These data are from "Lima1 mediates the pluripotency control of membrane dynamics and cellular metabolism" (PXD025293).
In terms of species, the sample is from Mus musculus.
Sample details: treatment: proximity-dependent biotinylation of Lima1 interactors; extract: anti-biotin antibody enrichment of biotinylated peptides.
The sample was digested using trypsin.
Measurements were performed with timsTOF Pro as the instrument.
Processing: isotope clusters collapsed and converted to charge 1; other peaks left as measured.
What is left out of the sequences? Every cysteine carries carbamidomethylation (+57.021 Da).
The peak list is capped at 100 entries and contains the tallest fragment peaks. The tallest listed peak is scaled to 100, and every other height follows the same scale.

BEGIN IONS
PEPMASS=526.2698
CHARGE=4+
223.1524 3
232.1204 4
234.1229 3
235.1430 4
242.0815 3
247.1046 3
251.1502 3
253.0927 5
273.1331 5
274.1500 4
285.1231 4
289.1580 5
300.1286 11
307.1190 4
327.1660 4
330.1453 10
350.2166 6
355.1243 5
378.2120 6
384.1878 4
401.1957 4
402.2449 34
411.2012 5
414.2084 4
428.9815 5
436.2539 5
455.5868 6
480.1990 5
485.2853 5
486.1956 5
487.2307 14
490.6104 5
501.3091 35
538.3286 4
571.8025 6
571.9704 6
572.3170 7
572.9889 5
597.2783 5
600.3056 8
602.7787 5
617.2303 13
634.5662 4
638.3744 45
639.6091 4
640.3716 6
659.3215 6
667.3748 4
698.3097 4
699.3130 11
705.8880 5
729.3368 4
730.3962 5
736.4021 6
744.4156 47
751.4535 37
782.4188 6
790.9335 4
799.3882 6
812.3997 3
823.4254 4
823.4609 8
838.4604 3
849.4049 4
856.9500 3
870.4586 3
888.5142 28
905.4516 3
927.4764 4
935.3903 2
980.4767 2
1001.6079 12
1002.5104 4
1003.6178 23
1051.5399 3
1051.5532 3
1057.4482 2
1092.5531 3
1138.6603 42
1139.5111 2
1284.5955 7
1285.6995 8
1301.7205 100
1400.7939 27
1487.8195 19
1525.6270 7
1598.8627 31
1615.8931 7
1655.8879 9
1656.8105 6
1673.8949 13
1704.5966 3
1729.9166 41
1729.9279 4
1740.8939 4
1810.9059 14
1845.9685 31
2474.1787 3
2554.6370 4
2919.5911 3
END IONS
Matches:
* EGADGGQSVYHIHLHVLGGR (0.99)
Elemental formula: C91H140N30O28
Monoisotopic mass: 2101.0453 Da
Mass error: +2.3 ppm
Protein match: Adenosine 5'-monophosphoramidase HINT1 (Hint1, P70349)
Location: 100-119
Taxon: Mus musculus
Specificity: one end was not made by the enzyme
Order taken from the database: E1-D4, G18-R20
Peak assignments: y3+ (289.1580), y4+ (402.2449), y5+ (501.3091), y6+ (638.3744), y7+ (751.4535), y8+ (888.5142), y9+ (1001.6079), y10+ (1138.6603), y11+ (1301.7205), y12+ (1400.7939), y13+ (1487.8195), y13++ (744.4156), y14+ (1615.8931), y16+ (1729.9279), y8-NH3++ (436.2539), y14-NH3+ (1598.8627), y15-NH3+ (1655.8879), y16-NH3++ (856.9500), b4-H2O+ (355.1243), int. HI (251.1502), int. LHV (350.2166), int. SVYH (487.2307)